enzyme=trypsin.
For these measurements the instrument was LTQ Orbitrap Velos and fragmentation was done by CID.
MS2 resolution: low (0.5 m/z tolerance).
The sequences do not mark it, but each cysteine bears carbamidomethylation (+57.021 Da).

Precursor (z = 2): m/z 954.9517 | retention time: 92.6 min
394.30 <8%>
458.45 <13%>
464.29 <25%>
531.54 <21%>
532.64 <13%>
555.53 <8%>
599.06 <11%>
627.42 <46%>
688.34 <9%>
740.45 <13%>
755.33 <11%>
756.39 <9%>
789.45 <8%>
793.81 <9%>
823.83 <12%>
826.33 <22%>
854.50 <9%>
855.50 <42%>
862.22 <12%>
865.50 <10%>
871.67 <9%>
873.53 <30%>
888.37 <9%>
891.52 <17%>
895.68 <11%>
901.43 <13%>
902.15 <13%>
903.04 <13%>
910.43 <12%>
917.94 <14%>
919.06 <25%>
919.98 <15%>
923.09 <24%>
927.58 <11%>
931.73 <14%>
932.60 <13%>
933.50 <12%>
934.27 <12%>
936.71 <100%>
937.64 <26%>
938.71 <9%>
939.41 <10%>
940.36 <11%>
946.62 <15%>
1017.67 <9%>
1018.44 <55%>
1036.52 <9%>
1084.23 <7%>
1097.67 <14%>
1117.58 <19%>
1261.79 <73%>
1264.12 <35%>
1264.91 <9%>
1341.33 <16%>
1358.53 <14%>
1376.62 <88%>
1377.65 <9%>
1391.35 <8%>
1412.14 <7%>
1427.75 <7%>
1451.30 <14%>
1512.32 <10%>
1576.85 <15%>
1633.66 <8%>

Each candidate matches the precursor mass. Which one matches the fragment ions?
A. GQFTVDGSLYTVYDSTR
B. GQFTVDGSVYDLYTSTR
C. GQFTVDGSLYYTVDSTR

Candidate B.

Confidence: secure
Peak annotations:
464.29 → y4
627.42 → y5
688.34 → b7-17
740.45 → y6
855.50 → y7
873.53 → b9-18
891.52 → b9
1018.44 → y8
1036.52 → b10-18
1117.58 → y9
1261.79 → y11
1376.62 → y12
1377.65 → y12 isotope
1427.75 → b13-18
1576.85 → y14
1633.66 → b15